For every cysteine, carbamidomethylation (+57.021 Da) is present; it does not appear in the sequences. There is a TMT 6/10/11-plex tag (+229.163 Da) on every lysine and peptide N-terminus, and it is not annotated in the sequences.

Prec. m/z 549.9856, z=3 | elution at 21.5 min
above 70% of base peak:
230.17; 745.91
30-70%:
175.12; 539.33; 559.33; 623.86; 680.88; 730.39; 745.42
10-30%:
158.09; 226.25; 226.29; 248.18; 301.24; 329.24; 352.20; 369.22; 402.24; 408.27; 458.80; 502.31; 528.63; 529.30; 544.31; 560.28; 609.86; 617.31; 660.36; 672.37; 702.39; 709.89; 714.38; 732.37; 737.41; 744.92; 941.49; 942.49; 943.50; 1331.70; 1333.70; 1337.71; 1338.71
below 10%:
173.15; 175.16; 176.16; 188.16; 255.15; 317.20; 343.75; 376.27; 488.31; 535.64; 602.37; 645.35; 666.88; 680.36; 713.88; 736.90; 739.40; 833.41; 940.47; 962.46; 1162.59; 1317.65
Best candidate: VKETSNENLR
How sure: 0.99
Modified residues: only the fixed ones
Formula: C64[13C]8H124N18[15N]2O23
Theoretical neutral mass: 1646.9357 Da
Precursor mass error: -0.5 ppm
Protein match: Centromere protein F (CENPF, P49454)
Position in protein: 1776-1785
Measured neutral mass: 1646.935 Da
Order not shown by the fragments: none
Peak identities: 158.09 y1-17, 175.12 y1, 230.17 whole tag, 301.24 a1, 329.24 b1, 343.75 b2^2, 402.24 y3, 408.27 b3^2, 458.80 b4^2, 502.31 b5^2, 544.31 precursor-17^3, 559.33 b6^2, 623.86 b7^2, 660.36 y9^2, 672.37 b8-17^2, 680.88 b8^2, 732.37 y6, 737.41 b9^2, 833.41 y7, 962.46 y8

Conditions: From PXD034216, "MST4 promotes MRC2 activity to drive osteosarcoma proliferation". The sample material stems from Homo sapiens. Recorded for this sample: strain: SaOS-2; material: osteosarcoma cells; tmt mix: MST4 overexpression and empty vector control, three replicates each. Protease: trypsin. Instrument: Orbitrap Fusion, HCD.